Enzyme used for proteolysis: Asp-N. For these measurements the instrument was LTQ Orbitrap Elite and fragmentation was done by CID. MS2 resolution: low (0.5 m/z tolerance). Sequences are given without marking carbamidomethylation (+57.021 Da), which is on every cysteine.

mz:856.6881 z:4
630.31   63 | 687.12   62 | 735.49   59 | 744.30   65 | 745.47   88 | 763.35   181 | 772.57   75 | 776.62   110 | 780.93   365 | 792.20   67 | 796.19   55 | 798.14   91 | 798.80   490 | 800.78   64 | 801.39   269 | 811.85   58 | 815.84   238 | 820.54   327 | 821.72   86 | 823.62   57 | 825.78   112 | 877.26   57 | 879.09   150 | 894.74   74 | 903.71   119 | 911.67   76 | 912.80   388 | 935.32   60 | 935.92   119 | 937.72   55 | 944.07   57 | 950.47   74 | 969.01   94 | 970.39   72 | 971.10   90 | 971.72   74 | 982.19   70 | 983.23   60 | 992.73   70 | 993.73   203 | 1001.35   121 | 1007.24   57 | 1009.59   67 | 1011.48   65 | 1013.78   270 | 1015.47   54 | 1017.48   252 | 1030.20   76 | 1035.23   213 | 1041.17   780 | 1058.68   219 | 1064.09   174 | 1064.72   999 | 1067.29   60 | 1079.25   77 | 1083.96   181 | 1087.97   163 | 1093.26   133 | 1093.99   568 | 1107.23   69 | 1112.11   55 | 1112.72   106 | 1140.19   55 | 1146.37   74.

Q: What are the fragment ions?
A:
912.80 → y(19)++
969.01 → y(20)++
879.09 → b(17)++
935.92 → b(18)++
971.10 → b(19)++
1035.23 → b(20)++
1107.23 → b(22)++
1015.47 → b(10)-H2O

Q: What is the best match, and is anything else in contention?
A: DTGIGMTKNDLINNLGVIAKSGTKQFMEAAASGA
Probability correct: 99%